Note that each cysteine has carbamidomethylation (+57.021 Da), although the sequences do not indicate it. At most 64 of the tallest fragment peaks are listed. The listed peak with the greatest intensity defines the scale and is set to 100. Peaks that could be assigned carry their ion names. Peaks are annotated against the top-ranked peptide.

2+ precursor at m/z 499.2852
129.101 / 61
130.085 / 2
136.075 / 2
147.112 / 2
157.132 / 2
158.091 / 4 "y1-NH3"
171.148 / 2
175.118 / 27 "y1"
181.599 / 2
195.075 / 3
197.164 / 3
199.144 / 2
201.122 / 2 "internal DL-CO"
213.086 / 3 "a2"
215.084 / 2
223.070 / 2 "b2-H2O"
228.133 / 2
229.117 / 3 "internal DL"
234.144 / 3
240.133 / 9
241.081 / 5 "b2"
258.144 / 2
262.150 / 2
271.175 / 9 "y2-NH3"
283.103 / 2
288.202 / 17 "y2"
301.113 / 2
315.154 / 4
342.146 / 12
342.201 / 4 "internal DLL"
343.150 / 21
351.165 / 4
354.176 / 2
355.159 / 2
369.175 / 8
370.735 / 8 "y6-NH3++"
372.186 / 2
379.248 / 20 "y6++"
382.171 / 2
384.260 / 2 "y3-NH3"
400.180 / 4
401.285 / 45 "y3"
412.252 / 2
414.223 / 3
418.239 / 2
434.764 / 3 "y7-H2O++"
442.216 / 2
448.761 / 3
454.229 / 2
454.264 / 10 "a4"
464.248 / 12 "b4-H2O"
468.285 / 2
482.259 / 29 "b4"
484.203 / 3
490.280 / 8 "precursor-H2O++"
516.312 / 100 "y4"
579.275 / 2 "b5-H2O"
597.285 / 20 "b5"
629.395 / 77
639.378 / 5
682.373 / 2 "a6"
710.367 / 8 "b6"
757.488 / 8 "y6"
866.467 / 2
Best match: [Gln->pyro-Glu]-QEIKDLLR
Estimated confidence: moderate
Neutral mass: 996.556 Da

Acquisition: The specimen is from Mus musculus. Sample details: material: neutrophils; treatment: fMLP; bait GST-Rac1-G15A; extract: GST-Rac1-G15A pull-down, high-pH reversed-phase fractions. Protease: trypsin. Recorded with HCD fragmentation (instrument: Orbitrap Fusion Lumos).